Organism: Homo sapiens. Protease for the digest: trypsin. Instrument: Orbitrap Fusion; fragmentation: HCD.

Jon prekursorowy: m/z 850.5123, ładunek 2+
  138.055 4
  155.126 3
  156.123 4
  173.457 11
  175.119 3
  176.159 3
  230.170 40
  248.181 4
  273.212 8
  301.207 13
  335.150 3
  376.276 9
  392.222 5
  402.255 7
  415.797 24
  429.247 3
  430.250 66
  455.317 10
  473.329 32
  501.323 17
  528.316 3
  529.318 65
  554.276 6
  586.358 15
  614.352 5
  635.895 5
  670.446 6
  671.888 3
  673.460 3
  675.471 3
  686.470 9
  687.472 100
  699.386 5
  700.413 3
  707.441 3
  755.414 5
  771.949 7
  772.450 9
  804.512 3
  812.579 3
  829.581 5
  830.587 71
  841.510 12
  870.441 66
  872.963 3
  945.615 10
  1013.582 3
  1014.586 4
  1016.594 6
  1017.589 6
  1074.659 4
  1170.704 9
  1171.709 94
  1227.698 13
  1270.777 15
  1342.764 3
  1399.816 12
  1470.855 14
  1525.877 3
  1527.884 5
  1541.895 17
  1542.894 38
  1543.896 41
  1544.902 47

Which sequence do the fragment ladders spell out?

The precursor ion at m/z 850.5123 carries charge 2+, so its neutral mass is 1699.010 Da.

y ions in order from the C-terminus, measured from water plus a proton (19.018):
y1 376.276: +357.258 = K(+229.16)
y2 473.329: +97.053 = P
y3 830.587: +357.258 = K(+229.16)
y4 945.615: +115.028 = D
y5 1074.659: +129.044 = E
y6 1171.709: +97.050 = P
y7 1270.777: +99.068 = V
y8 1399.816: +129.039 = E
Subtract the last y ion from the whole peptide (MH+): 300.20 = A with the terminal +229.16

b series, N-terminal residue first, counted from a proton (1.007):
b1 301.207: +300.200 = A with the terminal +229.16
b2 430.250: +129.043 = E
b3 529.318: +99.068 = V
b5 755.414: +226.096 = a gap, perhaps E + P
b6 870.441: +115.027 = D
b7 1227.698: +357.257 = K(+229.16)
Step from the final b ion to the whole peptide (MH+ - H2O): 454.31 = a gap, perhaps K(+229.16) + P

[TMT6plex]-AEVPEDK[TMT6plex]PK[TMT6plex] is the matched peptide, and its calculated mass is 1699.012 Da.

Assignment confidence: firm, 99%
Ion assignments: {"376.276": "y1", "473.329": "y2", "830.587": "y3", "945.615": "y4", "1074.659": "y5", "1171.709": "y6", "586.358": "y6++", "1270.777": "y7", "635.895": "y7++", "1399.816": "y8", "700.413": "y8++", "301.207": "b1", "430.250": "b2", "529.318": "b3", "755.414": "b5", "870.441": "b6", "1227.698": "b7", "614.352": "b7++", "455.317": "y2-H2O", "812.579": "y3-H2O", "273.212": "a1", "402.255": "a2", "501.323": "a3", "841.510": "prec-H2O++", "699.386": "internal-PEDK[TMT6plex]", "230.170": "tag ion"}